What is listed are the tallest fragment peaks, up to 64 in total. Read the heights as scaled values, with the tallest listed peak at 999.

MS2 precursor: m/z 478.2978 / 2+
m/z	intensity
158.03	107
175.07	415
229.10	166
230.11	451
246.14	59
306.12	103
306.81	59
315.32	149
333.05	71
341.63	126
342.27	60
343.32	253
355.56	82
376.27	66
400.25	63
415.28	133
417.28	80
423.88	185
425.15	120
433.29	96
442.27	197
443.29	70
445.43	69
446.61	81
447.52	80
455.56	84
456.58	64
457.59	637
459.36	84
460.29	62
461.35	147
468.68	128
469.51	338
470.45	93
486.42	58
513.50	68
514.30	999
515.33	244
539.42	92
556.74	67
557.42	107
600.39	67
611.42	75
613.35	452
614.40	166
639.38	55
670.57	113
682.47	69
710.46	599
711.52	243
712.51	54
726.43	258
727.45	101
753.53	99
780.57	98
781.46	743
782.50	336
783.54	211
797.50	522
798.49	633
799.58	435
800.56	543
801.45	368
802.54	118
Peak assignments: y1 +R 175.07, y2 +A 246.14, y4 +PV 442.27, y6 +GN 613.35, b1 +[TMT6plex]-L 343.32, b2 +G 400.25, b3 +N 514.30, b4 +P 611.42, b5 +V 710.46, b6 +A 781.46, y2-NH3 229.10, a1 315.32, a3 486.42, a5 682.47, precursor-H2O++ 469.51, y4 isotope 443.29, b3 isotope 515.33, y6 isotope 614.40, b5 isotope 711.52, b6 isotope 782.50
Candidate: [TMT6plex]-LGNPVAR (0.99)
Modifications: a TMT 6/10/11-plex tag on the N-terminus; Molecular formula: C39[13C]4H75N12[15N]O11; Calculated mass: 954.5814 Da; Precursor error: -0.3 ppm; Backbone bonds with an ion: 6 of 6; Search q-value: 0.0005; Source protein: Chaperone protein DnaJ (dnaJ, Q5N0G1); Protein's organism: Synechococcus sp.

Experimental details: Derived from Synechococcus elongatus PCC 7942 = FACHB-805. Conditions of this sample: strain: PCC 7942; time: dusk; extract: insoluble pellet fraction. enzyme=trypsin. Fragmentation: CID; instrument: Orbitrap Fusion Lumos. Fragment m/z values are accurate only to about 0.5.